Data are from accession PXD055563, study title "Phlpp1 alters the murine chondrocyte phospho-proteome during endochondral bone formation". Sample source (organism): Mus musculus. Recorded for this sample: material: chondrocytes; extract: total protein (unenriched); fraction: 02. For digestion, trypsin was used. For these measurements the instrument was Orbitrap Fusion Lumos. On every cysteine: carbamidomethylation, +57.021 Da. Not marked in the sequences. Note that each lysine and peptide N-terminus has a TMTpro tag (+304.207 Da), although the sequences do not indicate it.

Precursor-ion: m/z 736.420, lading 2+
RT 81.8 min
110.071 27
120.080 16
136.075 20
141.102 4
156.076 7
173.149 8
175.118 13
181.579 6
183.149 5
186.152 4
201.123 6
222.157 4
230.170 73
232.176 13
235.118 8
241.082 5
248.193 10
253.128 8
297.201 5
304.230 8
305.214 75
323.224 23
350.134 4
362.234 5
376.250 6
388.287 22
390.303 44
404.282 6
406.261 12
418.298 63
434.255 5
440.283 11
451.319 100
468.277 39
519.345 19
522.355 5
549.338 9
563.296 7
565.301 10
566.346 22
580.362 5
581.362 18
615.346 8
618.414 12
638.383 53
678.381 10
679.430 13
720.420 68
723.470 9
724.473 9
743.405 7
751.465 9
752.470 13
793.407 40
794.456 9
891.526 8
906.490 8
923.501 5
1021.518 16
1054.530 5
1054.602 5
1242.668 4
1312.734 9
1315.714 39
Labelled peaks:
  305.214 cleaved tag
  390.303 a(1)
  418.298 b(1)
  451.319 y(1)
  549.338 b(2)
  566.346 y(2)
  678.381 b(3)
  679.430 y(3)
  793.407 b(4)
  794.456 y(4)
  906.490 b(5)
  923.501 y(5)
  1021.518 b(6)
  1054.530 y(6)
Call: LMEDIDK (prob. 99%)
Calculated monoisotopic mass: 1470.8249 Da | Explained intensity: 38% | Backbone bonds with an ion: 6 of 6 | Protein match: Procollagen galactosyltransferase 2 (Colgalt2, Q6NVG7) | Position in protein: 451-457 | Species: Mus musculus | Measured neutral mass: 1470.825 Da | Stretches of unproven order: none